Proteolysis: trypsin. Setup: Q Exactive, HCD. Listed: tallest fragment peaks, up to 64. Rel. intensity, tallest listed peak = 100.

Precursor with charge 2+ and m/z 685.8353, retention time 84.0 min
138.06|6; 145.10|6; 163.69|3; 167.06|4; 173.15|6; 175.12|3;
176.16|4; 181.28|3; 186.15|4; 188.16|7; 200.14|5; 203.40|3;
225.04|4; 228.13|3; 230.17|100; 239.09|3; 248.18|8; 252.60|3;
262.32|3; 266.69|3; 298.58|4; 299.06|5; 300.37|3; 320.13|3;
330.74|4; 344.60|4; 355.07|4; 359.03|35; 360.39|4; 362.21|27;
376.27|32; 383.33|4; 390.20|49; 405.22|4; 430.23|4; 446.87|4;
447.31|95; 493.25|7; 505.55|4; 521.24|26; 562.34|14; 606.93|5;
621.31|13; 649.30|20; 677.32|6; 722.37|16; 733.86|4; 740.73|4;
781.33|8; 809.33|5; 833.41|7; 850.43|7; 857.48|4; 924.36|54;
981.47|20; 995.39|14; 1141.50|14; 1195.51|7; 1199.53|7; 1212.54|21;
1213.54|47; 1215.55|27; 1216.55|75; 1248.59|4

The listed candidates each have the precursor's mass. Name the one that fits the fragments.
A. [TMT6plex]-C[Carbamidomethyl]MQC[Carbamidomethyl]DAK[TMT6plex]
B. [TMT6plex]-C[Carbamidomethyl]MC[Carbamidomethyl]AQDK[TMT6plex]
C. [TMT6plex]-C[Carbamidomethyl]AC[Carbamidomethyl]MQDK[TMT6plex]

A = [TMT6plex]-C[Carbamidomethyl]MQC[Carbamidomethyl]DAK[TMT6plex]. Matched b and y ions stand at 12 for A, 6 for B and 4 for C.

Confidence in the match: high
Annotation: 230.17 cleaved tag, 362.21 a1, 376.27 y1, 390.20 b1, 447.31 y2, 493.25 a2, 521.24 b2, 562.34 y3, 621.31 a3, 649.30 b3, 677.32 precursor-NH3 2+, 722.37 y4, 781.33 a4, 809.33 b4, 833.41 y5-NH3, 850.43 y5, 924.36 b5, 981.47 y6, 995.39 b6